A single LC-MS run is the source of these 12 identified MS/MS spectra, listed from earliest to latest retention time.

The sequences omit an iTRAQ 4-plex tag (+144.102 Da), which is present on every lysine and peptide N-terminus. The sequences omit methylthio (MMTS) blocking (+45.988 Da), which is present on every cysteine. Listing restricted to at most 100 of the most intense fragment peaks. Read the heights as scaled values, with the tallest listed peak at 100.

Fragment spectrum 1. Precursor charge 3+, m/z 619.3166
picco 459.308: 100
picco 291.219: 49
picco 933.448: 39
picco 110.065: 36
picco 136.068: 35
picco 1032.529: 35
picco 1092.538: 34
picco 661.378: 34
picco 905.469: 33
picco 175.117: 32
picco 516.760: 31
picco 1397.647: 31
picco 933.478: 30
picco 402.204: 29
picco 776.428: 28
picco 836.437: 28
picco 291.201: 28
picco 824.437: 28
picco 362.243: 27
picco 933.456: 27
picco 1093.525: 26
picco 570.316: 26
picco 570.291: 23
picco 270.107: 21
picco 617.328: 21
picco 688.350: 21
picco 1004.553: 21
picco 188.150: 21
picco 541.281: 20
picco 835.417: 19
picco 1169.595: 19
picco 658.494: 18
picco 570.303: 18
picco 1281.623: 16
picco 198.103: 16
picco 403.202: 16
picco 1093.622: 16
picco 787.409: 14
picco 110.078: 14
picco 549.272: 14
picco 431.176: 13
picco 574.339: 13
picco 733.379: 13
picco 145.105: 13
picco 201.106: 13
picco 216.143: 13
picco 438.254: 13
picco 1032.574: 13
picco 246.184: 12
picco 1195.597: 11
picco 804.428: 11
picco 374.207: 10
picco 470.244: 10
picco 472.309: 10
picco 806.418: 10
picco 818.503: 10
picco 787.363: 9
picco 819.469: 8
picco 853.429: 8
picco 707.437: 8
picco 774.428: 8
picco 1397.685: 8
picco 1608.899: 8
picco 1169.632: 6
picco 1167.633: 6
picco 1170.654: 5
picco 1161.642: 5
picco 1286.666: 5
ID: RPGDYAEVYSDPAK
Chance of being right: 99%
Assigned peaks:
291.22 y1
459.31 y3
574.34 y4
661.38 y5
824.44 y6
1286.67 y10
570.32 b4
733.38 b5
804.43 b6
933.46 b7
1032.53 b8
516.76 b8^2+
1195.60 b9
1397.65 b11
806.42 y6-H2O
905.47 y7-H2O
438.25 b3-NH3
776.43 a6

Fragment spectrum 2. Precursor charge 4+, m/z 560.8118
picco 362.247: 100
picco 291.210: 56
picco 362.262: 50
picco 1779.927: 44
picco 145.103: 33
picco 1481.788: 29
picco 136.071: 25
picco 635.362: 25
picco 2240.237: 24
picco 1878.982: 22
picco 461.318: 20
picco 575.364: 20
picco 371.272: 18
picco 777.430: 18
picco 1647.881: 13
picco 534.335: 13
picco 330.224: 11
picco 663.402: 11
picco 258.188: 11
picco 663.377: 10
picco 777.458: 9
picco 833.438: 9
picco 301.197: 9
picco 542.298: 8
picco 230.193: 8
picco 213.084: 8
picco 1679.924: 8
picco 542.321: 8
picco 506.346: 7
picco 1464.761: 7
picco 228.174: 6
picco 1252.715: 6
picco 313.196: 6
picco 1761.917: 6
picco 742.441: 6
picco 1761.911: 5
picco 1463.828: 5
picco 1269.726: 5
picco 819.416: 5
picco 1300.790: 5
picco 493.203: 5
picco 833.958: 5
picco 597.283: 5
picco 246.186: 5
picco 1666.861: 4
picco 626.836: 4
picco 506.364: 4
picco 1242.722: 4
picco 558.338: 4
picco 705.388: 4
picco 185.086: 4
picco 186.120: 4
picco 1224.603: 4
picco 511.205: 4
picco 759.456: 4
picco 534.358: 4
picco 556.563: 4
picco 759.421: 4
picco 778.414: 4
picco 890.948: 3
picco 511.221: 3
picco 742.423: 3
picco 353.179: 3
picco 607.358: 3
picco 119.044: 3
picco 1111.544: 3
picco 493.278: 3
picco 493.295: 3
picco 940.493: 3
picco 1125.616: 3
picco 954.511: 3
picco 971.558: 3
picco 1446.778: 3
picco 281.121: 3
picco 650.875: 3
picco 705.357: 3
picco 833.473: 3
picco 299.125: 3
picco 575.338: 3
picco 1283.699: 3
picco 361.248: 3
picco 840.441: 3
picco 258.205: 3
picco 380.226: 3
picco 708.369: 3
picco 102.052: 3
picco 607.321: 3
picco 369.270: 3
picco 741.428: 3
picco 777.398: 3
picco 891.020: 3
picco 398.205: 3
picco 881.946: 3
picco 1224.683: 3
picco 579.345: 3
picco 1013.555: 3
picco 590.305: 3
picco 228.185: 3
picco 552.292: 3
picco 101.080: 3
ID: ILYENYGKPDPSNVAK
Chance of being right: 99%
Assigned peaks:
291.21 y1
362.25 y2
461.32 y3
575.36 y4
759.46 y6
380.23 y6^2+
650.88 y10^2+
1463.83 y11
371.27 b2
534.34 b3
663.38 b4
777.43 b5
940.49 b6
1269.73 b8
635.36 b8^2+
1481.79 b10
833.44 b12^2+
1779.93 b13
1878.98 b14
558.34 y4-NH3
741.43 y6-H2O
742.42 y6-NH3
954.51 y8-NH3
1283.70 y10-NH3
1446.78 y11-NH3
759.42 b5-H2O
626.84 b8-NH3^2+
1464.76 b10-NH3
1647.88 b12-H2O
1761.91 b13-H2O
881.95 b13-NH3^2+
506.35 a3
556.56 precursor-NH3^4+
2240.24 precursor
330.22 GK internal
398.21 PSNV internal

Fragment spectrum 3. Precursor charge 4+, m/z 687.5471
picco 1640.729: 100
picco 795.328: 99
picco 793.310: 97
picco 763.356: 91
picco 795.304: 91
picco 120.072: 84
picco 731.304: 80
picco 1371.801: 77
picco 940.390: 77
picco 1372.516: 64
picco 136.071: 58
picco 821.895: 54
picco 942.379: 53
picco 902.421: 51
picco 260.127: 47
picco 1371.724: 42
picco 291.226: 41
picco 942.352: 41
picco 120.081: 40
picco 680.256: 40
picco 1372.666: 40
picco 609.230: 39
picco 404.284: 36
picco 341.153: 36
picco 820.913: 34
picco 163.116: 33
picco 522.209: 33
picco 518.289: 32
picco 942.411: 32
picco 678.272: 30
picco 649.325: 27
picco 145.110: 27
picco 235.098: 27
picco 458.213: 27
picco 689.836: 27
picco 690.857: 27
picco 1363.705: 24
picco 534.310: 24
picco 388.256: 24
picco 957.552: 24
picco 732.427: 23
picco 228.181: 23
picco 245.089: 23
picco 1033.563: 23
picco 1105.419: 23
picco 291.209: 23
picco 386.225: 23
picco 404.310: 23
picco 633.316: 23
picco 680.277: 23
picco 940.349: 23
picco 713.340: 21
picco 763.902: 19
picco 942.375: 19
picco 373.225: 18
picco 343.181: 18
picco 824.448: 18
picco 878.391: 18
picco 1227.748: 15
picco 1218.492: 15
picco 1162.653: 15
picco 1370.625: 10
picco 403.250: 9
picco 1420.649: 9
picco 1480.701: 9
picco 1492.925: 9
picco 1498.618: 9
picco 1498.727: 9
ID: M[+15.9949]DDSADFYDFDDDNKDENK
Chance of being right: 99%
Assigned peaks:
534.31 y3
649.33 y4
518.29 y6^2+
633.32 y8^2+
522.21 b3
609.23 b4
680.28 b5
795.30 b6
942.35 b7
1105.42 b8
731.30 b6-CH4SO
120.08 F immonium
145.11 whole tag

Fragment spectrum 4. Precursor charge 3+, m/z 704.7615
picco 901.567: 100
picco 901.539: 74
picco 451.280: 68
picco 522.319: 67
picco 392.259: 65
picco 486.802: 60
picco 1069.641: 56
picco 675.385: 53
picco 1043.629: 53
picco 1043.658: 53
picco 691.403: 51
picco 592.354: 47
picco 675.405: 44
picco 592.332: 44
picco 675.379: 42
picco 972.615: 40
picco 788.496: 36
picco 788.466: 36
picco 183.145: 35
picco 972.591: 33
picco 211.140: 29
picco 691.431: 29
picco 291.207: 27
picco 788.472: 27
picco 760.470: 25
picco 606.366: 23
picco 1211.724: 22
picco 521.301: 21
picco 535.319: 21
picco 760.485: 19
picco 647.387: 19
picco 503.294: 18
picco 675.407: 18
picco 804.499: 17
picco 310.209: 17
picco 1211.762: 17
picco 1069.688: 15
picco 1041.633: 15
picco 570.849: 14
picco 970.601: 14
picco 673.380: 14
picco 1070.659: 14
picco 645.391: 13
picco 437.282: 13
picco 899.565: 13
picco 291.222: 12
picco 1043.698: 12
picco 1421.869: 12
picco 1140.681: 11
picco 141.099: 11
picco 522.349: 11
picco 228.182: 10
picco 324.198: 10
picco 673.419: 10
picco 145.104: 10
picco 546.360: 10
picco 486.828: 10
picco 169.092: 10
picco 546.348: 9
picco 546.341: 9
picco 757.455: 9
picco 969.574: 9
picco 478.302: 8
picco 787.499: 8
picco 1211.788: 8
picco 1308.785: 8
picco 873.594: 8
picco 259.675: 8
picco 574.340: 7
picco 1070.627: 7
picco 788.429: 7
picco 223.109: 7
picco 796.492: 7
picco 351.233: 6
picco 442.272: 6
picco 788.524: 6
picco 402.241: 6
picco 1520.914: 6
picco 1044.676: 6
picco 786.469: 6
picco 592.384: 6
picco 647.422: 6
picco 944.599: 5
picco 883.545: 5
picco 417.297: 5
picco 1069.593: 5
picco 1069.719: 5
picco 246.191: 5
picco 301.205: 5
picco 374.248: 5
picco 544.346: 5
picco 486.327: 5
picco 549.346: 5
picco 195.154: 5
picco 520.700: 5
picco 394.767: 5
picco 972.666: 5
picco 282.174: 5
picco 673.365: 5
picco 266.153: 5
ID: KEEILAAPAPIVAETK
Chance of being right: 99%
Assigned peaks:
392.26 y2
521.30 y3
592.33 y4
691.40 y5
804.50 y6
901.54 y7
1069.64 y9
535.32 y9^2+
546.35 b2
675.39 b3
788.47 b4
901.57 b5
451.28 b5^2+
972.59 b6
486.80 b6^2+
1043.63 b7
522.32 b7^2+
1140.68 b8
570.85 b8^2+
1211.72 b9
606.37 b9^2+
1308.79 b10
1421.87 b11
1520.91 b12
796.49 b13^2+
374.25 y2-H2O
503.29 y3-H2O
574.34 y4-H2O
786.47 y6-H2O
883.55 b5-H2O
442.27 b5-H2O^2+
647.39 a3
944.60 a6
310.21 PIV internal
478.30 PAPIV internal

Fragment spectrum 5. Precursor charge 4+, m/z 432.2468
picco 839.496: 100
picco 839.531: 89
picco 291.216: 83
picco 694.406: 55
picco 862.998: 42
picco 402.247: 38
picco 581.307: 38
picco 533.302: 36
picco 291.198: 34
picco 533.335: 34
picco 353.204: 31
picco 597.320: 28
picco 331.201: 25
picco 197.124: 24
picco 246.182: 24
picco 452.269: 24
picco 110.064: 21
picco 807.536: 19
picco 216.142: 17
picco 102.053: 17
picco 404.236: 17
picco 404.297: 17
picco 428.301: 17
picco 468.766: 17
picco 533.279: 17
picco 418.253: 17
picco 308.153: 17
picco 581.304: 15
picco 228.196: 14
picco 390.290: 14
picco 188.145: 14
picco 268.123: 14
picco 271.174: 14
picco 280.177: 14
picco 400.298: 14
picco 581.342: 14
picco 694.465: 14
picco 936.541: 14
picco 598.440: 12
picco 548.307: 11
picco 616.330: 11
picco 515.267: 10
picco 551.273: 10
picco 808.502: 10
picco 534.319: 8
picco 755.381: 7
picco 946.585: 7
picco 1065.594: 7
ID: AHVELLEEQLEK
Chance of being right: 99%
Assigned peaks:
291.22 y1
533.34 y3
331.20 y4^2+
353.20 b2
452.27 b3
581.31 b4
694.41 b5
936.54 b7
468.77 b7^2+
533.28 b8^2+
597.32 b9^2+
402.25 y2-H2O
102.05 E immonium

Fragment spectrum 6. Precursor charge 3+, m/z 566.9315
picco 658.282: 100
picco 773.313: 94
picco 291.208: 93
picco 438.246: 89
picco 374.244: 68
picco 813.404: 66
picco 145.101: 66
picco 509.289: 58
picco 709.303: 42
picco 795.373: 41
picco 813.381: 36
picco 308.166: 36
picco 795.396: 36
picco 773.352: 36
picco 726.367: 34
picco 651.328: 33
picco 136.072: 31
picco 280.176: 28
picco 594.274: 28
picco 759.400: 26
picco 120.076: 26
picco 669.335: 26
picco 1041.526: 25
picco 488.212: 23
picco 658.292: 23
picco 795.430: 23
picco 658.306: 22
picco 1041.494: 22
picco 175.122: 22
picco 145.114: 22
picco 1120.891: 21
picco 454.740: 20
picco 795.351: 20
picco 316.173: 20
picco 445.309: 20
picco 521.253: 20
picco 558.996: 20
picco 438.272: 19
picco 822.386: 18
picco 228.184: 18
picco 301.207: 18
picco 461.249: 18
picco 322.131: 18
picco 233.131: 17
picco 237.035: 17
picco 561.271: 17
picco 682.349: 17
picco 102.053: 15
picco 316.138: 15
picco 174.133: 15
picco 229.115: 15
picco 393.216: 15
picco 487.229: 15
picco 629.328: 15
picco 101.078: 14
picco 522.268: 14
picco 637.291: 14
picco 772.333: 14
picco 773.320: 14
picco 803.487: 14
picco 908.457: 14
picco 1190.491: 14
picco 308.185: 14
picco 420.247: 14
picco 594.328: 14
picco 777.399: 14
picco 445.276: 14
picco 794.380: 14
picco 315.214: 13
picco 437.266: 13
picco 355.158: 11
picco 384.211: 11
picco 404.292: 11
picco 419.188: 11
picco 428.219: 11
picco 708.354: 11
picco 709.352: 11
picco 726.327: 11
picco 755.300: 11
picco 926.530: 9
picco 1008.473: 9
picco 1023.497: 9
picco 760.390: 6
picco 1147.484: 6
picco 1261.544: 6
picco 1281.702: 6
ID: YPYTGSLDCAM[+15.9949]K
Chance of being right: 99%
Assigned peaks:
438.25 y2
509.29 y3
658.28 y4
773.31 y5
669.34 b4
726.37 b5
813.38 b6
1041.49 b8
1190.49 b9
1261.54 b10
755.30 y5-H2O
651.33 b4-H2O
708.35 b5-H2O
795.37 b6-H2O
908.46 b7-H2O
1023.50 b8-H2O
280.18 a1
419.19 PYTG internal

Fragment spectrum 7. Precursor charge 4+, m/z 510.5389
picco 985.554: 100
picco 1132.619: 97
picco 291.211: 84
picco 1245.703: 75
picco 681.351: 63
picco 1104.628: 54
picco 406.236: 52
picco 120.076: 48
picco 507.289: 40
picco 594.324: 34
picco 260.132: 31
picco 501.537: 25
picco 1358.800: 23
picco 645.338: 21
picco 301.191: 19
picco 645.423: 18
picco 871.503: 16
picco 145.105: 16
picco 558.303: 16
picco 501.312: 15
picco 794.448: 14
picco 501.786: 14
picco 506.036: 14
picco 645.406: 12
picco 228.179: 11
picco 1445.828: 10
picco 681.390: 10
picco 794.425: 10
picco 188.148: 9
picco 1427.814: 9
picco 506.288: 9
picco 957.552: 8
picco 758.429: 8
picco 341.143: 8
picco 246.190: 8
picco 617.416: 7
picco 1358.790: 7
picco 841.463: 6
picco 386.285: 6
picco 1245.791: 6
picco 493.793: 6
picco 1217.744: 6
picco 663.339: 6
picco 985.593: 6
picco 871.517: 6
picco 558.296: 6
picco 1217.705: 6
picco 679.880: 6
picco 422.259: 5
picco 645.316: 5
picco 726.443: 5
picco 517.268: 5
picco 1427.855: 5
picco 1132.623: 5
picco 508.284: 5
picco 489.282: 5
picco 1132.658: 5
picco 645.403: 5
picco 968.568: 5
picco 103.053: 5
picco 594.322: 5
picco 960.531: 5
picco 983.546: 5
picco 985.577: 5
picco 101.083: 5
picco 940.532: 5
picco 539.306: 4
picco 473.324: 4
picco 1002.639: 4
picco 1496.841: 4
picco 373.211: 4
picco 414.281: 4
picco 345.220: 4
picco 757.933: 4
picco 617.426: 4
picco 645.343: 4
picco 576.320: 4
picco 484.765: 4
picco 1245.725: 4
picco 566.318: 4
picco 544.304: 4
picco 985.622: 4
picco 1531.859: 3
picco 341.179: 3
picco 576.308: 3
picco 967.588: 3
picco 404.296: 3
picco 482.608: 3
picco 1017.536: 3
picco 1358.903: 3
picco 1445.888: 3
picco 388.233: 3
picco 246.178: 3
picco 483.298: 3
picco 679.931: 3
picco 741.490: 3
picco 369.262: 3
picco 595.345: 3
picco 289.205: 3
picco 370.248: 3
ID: DLKPENFLLSSTDK
Chance of being right: 99%
Assigned peaks:
291.21 y1
406.24 y2
507.29 y3
594.32 y4
681.35 y5
341.18 y5^2+
794.45 y6
260.13 b1
645.42 b3
871.52 b5
985.55 b6
1132.62 b7
1245.70 b8
1358.79 b9
1445.83 b10
388.23 y2-H2O
489.28 y3-H2O
576.31 y4-H2O
663.34 y5-H2O
484.77 b6-NH3^2+
558.30 b7-NH3^2+
1427.81 b10-H2O
757.93 b11-H2O^2+
758.43 b11-NH3^2+
345.22 a2
617.43 a3
1104.63 a7
1217.71 a8
506.04 precursor-H2O^4+
506.29 precursor-NH3^4+
341.14 PEN internal
386.29 LK internal

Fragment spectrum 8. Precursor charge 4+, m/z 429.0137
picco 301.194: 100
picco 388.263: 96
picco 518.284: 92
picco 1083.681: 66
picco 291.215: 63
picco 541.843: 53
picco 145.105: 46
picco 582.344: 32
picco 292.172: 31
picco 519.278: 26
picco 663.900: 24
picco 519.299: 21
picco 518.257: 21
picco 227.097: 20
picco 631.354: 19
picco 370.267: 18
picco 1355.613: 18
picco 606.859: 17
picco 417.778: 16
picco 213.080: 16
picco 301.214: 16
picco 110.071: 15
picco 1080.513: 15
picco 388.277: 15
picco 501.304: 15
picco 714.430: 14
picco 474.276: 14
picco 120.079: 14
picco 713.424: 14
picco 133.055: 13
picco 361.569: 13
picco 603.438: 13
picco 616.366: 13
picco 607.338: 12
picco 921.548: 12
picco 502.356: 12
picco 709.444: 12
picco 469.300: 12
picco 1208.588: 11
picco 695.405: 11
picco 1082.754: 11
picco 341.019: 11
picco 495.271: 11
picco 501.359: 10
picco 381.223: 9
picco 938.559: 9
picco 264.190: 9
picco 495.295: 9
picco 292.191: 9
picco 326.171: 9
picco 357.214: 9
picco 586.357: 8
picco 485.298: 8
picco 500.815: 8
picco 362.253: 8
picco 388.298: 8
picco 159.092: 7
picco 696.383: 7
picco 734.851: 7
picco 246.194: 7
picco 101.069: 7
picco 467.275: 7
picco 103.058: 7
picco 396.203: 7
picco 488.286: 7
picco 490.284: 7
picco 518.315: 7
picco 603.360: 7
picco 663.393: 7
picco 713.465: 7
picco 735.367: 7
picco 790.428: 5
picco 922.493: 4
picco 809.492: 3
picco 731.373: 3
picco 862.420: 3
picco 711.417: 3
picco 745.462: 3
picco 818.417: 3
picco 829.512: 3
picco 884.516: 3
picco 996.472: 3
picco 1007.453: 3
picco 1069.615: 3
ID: FPEIPKPDLPK
Chance of being right: 99%
Assigned peaks:
291.22 y1
388.26 y2
501.36 y3
713.42 y5
357.21 y5^2+
541.84 y7^2+
361.57 y7^3+
292.17 b1
631.35 b4
500.82 b6^2+
606.86 b8^2+
663.39 b9^2+
490.28 a3
603.36 a4
326.17 PDL internal
120.08 F immonium

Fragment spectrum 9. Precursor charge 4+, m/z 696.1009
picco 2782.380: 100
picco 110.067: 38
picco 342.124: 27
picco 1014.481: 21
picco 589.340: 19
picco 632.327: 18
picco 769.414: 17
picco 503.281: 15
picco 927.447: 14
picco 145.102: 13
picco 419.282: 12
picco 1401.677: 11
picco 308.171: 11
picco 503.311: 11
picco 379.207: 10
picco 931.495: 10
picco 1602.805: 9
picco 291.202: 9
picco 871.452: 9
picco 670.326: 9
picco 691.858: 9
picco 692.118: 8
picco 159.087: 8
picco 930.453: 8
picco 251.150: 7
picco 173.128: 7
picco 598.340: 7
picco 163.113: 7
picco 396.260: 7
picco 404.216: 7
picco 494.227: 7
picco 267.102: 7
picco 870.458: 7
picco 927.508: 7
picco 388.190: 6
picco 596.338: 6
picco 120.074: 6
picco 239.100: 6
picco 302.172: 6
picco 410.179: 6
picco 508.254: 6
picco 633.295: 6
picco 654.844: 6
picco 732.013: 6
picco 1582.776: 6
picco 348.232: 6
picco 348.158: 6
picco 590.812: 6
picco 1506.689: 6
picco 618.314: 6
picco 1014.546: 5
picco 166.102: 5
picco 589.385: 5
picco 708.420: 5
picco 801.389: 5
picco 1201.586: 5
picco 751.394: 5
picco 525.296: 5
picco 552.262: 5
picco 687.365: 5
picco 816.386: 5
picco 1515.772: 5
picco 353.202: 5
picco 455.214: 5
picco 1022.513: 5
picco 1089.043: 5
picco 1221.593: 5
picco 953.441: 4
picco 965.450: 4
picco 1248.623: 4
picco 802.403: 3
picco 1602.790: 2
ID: YAPLPEDLHTVSNWSGTHEVQTR
Chance of being right: 90%
Assigned peaks:
404.22 y3
503.28 y4
632.33 y5
870.46 y7
927.45 y8
1014.48 y9
1401.68 y12
801.39 y14^2+
308.17 b1
379.21 b2
589.34 b4
930.45 b7
590.81 b9^2+
751.39 y6-H2O

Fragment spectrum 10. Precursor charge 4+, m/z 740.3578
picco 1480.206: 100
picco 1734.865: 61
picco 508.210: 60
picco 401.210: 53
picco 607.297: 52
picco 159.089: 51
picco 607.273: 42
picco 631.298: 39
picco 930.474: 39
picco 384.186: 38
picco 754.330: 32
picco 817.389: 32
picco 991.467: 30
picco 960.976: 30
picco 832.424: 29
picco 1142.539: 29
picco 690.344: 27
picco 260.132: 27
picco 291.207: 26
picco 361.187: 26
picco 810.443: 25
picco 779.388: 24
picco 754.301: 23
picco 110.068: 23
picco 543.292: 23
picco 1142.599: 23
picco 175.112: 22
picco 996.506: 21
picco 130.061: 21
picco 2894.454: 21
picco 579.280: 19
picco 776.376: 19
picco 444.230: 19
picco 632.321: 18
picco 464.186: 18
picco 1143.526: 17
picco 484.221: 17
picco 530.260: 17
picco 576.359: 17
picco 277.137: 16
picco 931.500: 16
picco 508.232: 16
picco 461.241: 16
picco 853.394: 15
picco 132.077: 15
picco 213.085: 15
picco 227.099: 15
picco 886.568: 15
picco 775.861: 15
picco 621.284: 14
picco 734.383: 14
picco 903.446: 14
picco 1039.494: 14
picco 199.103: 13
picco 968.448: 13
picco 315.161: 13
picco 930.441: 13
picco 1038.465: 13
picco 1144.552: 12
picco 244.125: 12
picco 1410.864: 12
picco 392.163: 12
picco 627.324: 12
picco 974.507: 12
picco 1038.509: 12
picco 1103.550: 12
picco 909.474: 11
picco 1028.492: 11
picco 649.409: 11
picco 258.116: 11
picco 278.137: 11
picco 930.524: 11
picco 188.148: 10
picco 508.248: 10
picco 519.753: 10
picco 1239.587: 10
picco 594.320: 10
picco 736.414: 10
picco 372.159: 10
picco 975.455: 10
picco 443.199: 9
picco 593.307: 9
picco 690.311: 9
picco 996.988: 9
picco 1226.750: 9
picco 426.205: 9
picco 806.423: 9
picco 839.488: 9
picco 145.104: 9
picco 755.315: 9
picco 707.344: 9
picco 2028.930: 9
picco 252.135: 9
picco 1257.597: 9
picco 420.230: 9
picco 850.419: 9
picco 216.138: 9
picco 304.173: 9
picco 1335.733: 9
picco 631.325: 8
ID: DTM[+15.9949]VM[+15.9949]VNAWAIHRDPDLWTEPER
Chance of being right: 99%
Assigned peaks:
401.21 y3
530.26 y4
631.30 y5
817.39 y6
930.47 y7
1142.54 y9
1257.60 y10
707.34 y11^2+
775.86 y12^2+
832.42 y13^2+
1734.87 y14
960.98 y15^2+
996.51 y16^2+
260.13 b1
361.19 b2
508.21 b3
607.30 b4
754.33 b5
853.39 b6
1038.47 b8
2028.93 b16
384.19 y3-NH3
1028.49 y8-NH3
1239.59 y10-H2O
543.29 b4-CH4SO
903.45 b7-CH4SO
484.22 RDPD internal
110.07 H immonium
159.09 W immonium

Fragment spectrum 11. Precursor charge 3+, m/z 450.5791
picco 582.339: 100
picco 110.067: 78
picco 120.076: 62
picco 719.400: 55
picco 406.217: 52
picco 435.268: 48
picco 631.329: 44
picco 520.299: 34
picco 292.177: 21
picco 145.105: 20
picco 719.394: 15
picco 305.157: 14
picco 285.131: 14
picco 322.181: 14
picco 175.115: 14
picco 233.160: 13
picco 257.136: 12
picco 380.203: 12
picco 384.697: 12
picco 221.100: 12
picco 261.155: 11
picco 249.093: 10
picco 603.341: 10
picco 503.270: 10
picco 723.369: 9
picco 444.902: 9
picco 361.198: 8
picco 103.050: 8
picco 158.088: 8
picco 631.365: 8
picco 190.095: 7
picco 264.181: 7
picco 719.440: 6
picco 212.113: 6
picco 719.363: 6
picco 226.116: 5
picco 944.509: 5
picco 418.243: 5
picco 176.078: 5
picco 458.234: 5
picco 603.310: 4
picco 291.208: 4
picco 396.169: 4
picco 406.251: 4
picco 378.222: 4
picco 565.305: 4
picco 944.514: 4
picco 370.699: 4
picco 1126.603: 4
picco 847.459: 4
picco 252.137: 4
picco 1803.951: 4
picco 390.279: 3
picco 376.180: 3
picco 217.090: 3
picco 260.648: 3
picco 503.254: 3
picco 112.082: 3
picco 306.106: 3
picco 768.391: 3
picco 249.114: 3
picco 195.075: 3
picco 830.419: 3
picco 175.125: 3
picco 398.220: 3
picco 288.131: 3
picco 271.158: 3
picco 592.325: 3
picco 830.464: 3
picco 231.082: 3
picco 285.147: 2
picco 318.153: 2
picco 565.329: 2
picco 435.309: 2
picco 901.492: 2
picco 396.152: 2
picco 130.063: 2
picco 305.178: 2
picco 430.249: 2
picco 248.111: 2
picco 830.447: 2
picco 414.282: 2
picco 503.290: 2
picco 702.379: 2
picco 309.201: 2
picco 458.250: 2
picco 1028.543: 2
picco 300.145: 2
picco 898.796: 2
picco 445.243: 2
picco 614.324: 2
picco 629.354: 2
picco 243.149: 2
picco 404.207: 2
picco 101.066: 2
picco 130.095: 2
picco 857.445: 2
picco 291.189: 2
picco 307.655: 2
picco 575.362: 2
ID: FNPQHFLFR
Chance of being right: 99%
Assigned peaks:
322.18 y2
435.27 y3
582.34 y4
719.40 y5
847.46 y6
944.51 y7
292.18 b1
406.22 b2
503.27 b3
631.33 b4
768.39 b5
384.70 b5^2+
458.23 b6^2+
1028.54 b7
305.16 y2-NH3
418.24 y3-NH3
565.31 y4-NH3
702.38 y5-NH3
830.42 y6-NH3
376.18 b5-NH3^2+
264.18 a1
378.22 a2
444.90 precursor-NH3^3+
398.22 HFL internal

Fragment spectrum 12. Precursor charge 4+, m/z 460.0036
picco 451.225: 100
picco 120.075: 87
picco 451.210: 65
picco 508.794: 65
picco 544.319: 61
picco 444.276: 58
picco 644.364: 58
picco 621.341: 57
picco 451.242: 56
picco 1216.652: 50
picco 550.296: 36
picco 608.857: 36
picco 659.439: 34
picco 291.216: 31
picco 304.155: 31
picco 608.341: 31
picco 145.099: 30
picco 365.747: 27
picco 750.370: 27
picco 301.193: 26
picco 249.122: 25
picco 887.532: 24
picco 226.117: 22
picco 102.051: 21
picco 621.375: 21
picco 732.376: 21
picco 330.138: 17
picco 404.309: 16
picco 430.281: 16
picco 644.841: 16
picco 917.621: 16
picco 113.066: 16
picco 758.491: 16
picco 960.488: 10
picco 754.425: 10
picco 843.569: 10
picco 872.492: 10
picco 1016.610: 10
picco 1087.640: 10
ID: LKEVEEAEAVFER
Chance of being right: 99%
Assigned peaks:
304.16 y2
451.23 y3
226.12 y3^2+
550.30 y4
621.34 y5
750.37 y6
659.44 b3
758.49 b4
887.53 b5
444.28 b5^2+
508.79 b6^2+
1087.64 b7
544.32 b7^2+
1216.65 b8
644.36 b9^2+
732.38 y6-H2O

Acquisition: Biological source: Arabidopsis thaliana. Conditions of this sample: material: root; fraction: SCX fraction 48. Proteins were digested with trypsin. These spectra were measured on TripleTOF 5600.